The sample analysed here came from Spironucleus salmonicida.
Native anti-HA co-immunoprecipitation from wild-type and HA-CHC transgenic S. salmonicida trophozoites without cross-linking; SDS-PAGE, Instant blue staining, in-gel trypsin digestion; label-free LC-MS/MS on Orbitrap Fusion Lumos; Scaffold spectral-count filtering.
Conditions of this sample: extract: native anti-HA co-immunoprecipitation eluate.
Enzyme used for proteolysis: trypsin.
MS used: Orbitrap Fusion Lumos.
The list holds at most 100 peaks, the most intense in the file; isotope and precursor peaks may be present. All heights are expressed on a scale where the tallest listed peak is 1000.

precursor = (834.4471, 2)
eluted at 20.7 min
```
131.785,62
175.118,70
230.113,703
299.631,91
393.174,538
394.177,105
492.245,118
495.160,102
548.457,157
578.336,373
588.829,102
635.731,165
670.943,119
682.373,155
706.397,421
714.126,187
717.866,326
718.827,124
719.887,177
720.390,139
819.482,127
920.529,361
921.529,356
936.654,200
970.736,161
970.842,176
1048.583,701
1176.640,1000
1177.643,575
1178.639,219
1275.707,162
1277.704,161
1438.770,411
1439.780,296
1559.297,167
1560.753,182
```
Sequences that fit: {"TQYVQQTIQFQKR": "near certain, 99%"}
Modified residues: none
Explained intensity: 73%
Bond coverage: 9 of 12
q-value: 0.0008
Observed mass: 1666.880 Da
Order taken from the database: T1-Q2, F10-K12
Marked peaks:
y9+	1176.640
b2+	230.113
y8+	1048.583
y9+ isotope	1177.643
b3+	393.174
y5+	706.397
y11+	1438.770
y4+	578.336
y7+	920.529
y7+ isotope	921.529
y11+ isotope	1439.780
y9+ 2nd isotope	1178.639
y11++	719.887
y10+	1275.707
y11++ isotope	720.390
y6+	819.482
b4+	492.245
b3+ isotope	394.177
y9++	588.829
y1+	175.118